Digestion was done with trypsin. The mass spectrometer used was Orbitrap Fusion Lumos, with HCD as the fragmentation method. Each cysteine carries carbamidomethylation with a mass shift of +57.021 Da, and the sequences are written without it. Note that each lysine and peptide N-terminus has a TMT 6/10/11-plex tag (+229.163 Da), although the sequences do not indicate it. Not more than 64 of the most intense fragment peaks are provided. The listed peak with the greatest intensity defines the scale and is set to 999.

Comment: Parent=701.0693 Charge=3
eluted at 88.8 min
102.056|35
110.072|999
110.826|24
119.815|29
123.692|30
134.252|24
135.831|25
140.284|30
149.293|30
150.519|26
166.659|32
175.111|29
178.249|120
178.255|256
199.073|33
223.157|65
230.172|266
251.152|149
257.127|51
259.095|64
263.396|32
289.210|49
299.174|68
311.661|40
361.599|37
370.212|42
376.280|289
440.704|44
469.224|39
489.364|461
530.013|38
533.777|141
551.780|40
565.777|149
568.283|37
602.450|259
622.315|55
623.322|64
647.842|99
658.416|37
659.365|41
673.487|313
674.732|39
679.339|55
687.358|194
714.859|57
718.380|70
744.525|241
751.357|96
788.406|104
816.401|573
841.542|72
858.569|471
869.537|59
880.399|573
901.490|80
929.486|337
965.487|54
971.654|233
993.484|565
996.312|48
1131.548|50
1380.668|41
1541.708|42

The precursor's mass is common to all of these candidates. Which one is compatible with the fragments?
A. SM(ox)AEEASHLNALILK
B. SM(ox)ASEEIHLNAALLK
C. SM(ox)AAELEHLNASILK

Answer: B (SM(ox)ASEEIHLNAALLK). Count the b and y ions that match: 3 for A, 14 for B and 3 for C.

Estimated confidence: high, 99%
Interpreted peaks:
376.280  y1
489.364  y2
602.450  y3
673.487  y4
744.525  y5
858.569  y6
971.654  y7
622.315  b4
751.357  b5
880.399  b6
993.484  b7
565.777  b8++
679.339  b10++
714.859  b11++
841.542  y6-NH3
687.358  b5-CH4SO
816.401  b6-CH4SO
929.486  b7-CH4SO
289.210  a1
965.487  a7
223.157  internal IH-CO
251.152  internal IH
257.127  internal NAA
259.095  internal EE
299.174  internal LNA
370.212  internal LNAA
102.056  imm E
110.072  imm H
230.172  cleaved tag